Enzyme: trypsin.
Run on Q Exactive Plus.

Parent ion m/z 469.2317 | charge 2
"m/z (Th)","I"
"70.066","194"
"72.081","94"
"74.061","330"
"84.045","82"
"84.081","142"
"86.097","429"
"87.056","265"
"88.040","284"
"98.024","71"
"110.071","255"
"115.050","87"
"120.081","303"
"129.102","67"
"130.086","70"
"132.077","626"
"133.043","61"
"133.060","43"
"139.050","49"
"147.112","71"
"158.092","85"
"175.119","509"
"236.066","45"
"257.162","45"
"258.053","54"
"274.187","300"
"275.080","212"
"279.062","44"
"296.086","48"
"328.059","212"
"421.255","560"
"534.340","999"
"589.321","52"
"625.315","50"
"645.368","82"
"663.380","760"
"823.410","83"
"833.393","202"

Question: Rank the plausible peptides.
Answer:
1) NC(+57.02)ELFVR (prob. 0.99)

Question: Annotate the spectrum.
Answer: [(534.340, "y4+"), (663.380, "y5+"), (421.255, "y3+"), (175.119, "y1+"), (86.097, "imm L/I"), (120.081, "imm F"), (274.187, "y2+"), (87.056, "a1+"), (275.080, "b2+"), (72.081, "imm V"), (158.092, "y1-NH3+"), (823.410, "y6+"), (84.045, "imm E-H2O"), (645.368, "y5-H2O+"), (133.043, "imm C(cam)"), (258.053, "b2-NH3+"), (257.162, "y2-NH3+")]

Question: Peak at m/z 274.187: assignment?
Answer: That's y2+ at m/z 274.187, in other words the last 2 residues (VR), charge 1+.

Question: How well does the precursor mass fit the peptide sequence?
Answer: From the calculated m/z, 469.2316, an error of +0.1 ppm follows.